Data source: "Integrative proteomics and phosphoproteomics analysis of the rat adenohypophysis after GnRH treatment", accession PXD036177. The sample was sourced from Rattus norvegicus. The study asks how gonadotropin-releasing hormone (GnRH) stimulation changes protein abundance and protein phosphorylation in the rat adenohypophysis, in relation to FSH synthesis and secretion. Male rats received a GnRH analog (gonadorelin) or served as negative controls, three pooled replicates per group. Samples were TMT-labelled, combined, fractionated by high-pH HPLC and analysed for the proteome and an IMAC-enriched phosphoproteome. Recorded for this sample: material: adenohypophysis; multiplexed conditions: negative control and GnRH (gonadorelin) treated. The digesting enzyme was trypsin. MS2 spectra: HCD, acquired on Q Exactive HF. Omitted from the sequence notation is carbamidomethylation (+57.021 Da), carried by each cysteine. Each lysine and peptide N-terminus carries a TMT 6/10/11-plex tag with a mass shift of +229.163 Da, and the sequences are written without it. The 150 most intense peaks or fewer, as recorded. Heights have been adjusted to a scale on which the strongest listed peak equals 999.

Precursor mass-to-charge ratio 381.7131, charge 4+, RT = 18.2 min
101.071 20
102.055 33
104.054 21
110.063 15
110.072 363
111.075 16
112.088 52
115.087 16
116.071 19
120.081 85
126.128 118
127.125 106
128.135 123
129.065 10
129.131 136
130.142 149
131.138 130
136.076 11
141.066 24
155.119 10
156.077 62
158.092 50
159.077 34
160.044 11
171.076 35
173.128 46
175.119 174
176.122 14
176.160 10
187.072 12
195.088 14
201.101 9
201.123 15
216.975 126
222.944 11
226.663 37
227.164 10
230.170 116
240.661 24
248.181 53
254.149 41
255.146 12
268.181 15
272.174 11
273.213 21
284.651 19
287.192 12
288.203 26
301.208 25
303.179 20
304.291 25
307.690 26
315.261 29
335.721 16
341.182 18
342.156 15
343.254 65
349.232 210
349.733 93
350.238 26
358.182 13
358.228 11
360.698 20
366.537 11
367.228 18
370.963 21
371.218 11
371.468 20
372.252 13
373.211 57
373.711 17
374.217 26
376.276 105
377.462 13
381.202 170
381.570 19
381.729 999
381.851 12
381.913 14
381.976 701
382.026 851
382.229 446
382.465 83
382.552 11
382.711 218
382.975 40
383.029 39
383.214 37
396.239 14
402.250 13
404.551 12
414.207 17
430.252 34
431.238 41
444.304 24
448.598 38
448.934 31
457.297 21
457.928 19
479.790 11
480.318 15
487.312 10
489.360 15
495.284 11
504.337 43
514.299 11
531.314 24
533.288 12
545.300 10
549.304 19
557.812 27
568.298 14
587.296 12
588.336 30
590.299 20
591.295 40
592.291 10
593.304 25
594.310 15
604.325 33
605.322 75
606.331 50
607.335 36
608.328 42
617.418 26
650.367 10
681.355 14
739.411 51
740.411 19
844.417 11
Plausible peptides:
  LHTVEFHQQR - 0.99
Elemental formula: C65[13C]4H107N20[15N]O18; Calculated monoisotopic mass: 1522.8207 Da; Error: +1.7 ppm; Matched intensity: 25%; Backbone bonds with an ion: 8 of 9; Species: Rattus norvegicus; Measured neutral mass: 1522.823 Da; Order not shown by the fragments: T3-V4
Fragment ions:
101.071  Imm-Q
102.055  Imm-E
110.072  Imm-H
111.075  Imm-H iso1
112.088  Imm-R-NH3
120.081  Imm-F
126.128  reporter
127.125  reporter
128.135  reporter
129.131  reporter
130.142  reporter
131.138  reporter
158.092  y1-NH3+
175.119  y1+
176.122  y1+ iso1
230.170  intact tag
240.661  b2++
284.651  y4++
303.179  y2+
315.261  a1+
343.254  b1+
358.182  y5++
377.462  precursor-NH3++++
396.239  b5-H2O++
414.207  y3-NH3+
431.238  y3+
480.318  b2+
568.298  y4+
591.295  y9++
844.417  y6+